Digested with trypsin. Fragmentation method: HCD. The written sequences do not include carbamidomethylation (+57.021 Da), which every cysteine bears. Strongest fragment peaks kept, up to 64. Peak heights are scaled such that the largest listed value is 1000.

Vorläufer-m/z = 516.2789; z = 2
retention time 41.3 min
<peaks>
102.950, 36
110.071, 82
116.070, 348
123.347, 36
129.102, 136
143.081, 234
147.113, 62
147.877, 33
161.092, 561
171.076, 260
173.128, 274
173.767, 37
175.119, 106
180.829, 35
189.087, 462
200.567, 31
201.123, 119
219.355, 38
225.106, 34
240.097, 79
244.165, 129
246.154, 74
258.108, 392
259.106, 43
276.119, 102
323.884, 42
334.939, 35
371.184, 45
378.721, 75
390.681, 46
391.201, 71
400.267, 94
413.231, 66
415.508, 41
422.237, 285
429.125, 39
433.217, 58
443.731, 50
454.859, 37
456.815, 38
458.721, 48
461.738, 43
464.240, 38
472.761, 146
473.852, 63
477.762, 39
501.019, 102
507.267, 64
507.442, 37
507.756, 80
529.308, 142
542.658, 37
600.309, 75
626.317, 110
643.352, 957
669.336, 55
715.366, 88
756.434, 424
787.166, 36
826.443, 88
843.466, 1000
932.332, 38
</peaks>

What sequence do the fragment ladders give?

The neutral mass of the precursor (m/z 516.2789, 2+) is 1030.543 Da.

Here is the y series, read from the C-terminus and starting from water plus a proton (19.018):
y1 147.113: +128.095 = K
y2 244.165: +97.052 = P
y3 400.267: +156.102 = R
y4 529.308: +129.041 = E
y5 643.352: +114.044 = N
y6 756.434: +113.082 = L/I
y7 843.466: +87.032 = S
Going from the last y ion to the whole peptide (MH+): 188.08 = a gap (could be S + T, in either order)

Start at 1.007 (a proton) and follow the b series from the N-terminus:
b2 189.087: +188.080 = a gap (could be G + M, or S + T, in either order)
b3 276.119: +87.032 = S

Sequence with mass gaps: {188.080}SLNERPK. Each L may be isoleucine.

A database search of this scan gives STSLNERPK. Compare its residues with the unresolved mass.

- ST: calculated 188.080, observed 188.080
Peptide mass: 1030.541 Da (calculated).

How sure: 0.99
What each peak is: 129.10 (y1-H2O) | 147.11 (y1) | 161.09 (a2) | 171.08 (b2-H2O) | 173.13 (int. SL-CO) | 189.09 (b2) | 201.12 (int. SL) | 244.17 (y2) | 258.11 (b3-H2O) | 276.12 (b3) | 378.72 (y6++) | 400.27 (y3) | 413.23 (y7-H2O++) | 422.24 (y7++) | 472.76 (y8++) | 507.27 (precursor-H2O++) | 529.31 (y4) | 643.35 (y5) | 756.43 (y6) | 826.44 (y7-NH3) | 843.47 (y7)